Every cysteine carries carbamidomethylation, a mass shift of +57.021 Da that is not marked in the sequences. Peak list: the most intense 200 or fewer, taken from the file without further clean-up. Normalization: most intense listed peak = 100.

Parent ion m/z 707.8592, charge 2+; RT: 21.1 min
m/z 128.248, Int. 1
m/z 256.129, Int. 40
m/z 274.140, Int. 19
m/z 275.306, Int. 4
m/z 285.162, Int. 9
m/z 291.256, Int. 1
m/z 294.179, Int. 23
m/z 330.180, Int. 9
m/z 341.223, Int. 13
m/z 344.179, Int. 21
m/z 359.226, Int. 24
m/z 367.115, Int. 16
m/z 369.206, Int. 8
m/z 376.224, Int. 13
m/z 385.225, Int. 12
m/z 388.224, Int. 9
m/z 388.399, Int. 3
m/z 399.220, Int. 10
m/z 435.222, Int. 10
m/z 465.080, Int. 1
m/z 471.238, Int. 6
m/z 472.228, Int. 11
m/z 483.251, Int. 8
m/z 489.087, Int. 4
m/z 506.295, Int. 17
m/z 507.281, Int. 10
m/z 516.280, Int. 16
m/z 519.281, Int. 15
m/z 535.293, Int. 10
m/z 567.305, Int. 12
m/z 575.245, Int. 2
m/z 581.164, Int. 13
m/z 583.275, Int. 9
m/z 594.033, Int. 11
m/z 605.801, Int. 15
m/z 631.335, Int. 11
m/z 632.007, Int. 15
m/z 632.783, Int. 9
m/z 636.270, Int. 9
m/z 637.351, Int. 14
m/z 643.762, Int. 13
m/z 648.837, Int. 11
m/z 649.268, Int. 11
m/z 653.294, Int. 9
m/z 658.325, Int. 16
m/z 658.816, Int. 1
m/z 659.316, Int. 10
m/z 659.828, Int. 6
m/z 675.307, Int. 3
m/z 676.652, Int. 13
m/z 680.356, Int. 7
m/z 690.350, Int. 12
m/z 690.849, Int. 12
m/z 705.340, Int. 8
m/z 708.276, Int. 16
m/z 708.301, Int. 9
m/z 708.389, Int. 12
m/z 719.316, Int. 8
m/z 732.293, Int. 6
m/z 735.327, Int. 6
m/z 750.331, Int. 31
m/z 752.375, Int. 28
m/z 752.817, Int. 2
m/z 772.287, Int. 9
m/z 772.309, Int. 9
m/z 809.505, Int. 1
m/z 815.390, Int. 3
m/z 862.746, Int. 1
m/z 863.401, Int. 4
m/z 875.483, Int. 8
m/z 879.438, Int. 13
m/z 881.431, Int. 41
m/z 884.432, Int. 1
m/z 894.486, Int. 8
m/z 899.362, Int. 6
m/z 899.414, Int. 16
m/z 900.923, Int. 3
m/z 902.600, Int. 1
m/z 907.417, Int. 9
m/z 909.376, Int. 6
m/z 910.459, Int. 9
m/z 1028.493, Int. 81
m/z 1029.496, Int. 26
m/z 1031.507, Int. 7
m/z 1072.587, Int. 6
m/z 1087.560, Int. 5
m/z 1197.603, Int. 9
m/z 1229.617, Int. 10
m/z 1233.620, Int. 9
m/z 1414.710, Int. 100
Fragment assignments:
294.18	y2 +FK
637.35	y5 +ETL
752.38	y6 +D
881.43	y7 +E
1028.49	y8 +F
658.33	y11(2+) +SSI
274.14	b3 +VSS
907.42	b8
863.40	y7-18
605.80	y10-18(2+)
256.13	b3-18
369.21	b4-18
516.28	b5-18
1414.71	p
344.18	ETL internal
435.22	SSIF internal
1029.50	y8 isotope
ID: VSSIFEDETLFK - high
PTMs: none; Monoisotopic mass: 1413.7028 Da; Precursor error: +0.8 ppm; Explained intensity: 42%; Bonds covered: 8 of 11; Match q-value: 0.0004; Protein's organism: Saccharomyces cerevisiae; Neutral mass: 1413.704 Da; Order not fixed by the main ion series: T9-L10, F11-K12

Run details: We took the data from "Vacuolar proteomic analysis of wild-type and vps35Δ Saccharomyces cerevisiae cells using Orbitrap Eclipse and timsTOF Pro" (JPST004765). The analysed material came from Saccharomyces cerevisiae. Proteolysis: trypsin.